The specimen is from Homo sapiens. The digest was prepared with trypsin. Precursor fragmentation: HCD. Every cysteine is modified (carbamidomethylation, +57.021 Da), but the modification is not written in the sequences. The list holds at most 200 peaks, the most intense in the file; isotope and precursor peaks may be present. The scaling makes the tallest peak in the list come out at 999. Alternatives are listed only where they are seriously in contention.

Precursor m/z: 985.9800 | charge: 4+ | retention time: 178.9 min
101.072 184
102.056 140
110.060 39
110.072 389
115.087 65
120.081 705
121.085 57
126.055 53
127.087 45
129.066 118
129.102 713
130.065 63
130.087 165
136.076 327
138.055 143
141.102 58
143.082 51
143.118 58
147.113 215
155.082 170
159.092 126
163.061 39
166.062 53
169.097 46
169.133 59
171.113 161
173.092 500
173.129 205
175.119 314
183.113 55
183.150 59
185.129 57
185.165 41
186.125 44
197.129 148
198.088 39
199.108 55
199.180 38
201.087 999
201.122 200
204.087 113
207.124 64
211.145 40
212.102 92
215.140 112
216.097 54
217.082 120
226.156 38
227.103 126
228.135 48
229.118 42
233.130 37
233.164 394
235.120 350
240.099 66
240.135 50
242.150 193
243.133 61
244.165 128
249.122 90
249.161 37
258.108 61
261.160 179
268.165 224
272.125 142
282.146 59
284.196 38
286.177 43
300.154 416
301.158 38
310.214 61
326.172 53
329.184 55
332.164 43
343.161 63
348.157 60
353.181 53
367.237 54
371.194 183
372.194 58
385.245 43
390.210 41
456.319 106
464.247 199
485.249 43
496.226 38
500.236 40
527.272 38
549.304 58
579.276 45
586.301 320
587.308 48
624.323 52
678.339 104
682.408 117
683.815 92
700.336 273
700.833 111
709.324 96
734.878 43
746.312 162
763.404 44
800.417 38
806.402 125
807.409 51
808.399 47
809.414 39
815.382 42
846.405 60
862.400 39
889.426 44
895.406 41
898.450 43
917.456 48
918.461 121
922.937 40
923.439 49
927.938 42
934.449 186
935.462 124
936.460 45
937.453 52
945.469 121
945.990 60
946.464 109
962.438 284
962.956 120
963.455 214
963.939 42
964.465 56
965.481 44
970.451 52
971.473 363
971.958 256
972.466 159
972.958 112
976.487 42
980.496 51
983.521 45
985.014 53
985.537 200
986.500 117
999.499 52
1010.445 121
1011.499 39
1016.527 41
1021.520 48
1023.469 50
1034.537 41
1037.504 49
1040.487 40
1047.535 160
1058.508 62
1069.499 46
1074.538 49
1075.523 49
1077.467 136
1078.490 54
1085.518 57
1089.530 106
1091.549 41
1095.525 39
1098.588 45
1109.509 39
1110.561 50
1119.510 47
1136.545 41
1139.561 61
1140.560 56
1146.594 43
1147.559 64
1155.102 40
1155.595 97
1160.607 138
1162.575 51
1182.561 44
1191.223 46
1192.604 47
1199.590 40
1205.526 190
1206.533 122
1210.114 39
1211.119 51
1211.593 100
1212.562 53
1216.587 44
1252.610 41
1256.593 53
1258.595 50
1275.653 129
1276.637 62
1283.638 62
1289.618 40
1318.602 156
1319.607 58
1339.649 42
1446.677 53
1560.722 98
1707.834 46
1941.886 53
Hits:
1. AEVAAEFLNDRVPNCNVVPHFNKIQDFNDTFYR via the M+1 peak (85%)
Modified residues: only the fixed ones
Theoretical neutral mass: 3938.8799 Da
Bond coverage: 18 of 32
Source protein: NEDD8-activating enzyme E1 catalytic subunit (UBA3, Q8TBC4)
Location: 125-157
Species: Homo sapiens
Precursor neutral mass: 3939.891 Da (M+1 peak)
Order taken from the database: A1-E2, A5-N9, D10-R11, V12-V18, N28-D29, F31-Y32
Interpreted peaks: {"101.072": "Imm-Q", "102.056": "Imm-E", "110.072": "Imm-H", "120.081": "Imm-F", "121.085": "Imm-F iso1", "136.076": "Imm-Y", "173.092": "a2", "175.119": "y1", "201.087": "b2", "242.150": "VAA internal", "243.133": "y3^2", "272.125": "AAE internal", "282.146": "b3-H2O", "300.154": "b3", "301.158": "b3 iso1", "343.161": "LND internal", "348.157": "AEF internal", "353.181": "b4-H2O", "371.194": "b4", "372.194": "b4 iso1", "485.249": "y3", "527.272": "HFNK internal", "586.301": "y4", "587.308": "y4 iso1", "624.323": "PHFNK internal", "700.336": "b7-H2O", "815.382": "y6", "922.937": "y14^2", "923.439": "y14^2 iso1", "945.469": "b9", "962.438": "y7", "962.956": "y15-NH3^2", "963.455": "y15-NH3^2 iso1", "971.473": "y15^2", "1077.467": "y8", "1199.590": "b11-NH3", "1205.526": "y9", "1206.533": "y9 iso1", "1216.587": "b11", "1318.602": "y10", "1319.607": "y10 iso1", "1446.677": "y11", "1560.722": "y12", "1707.834": "y13"}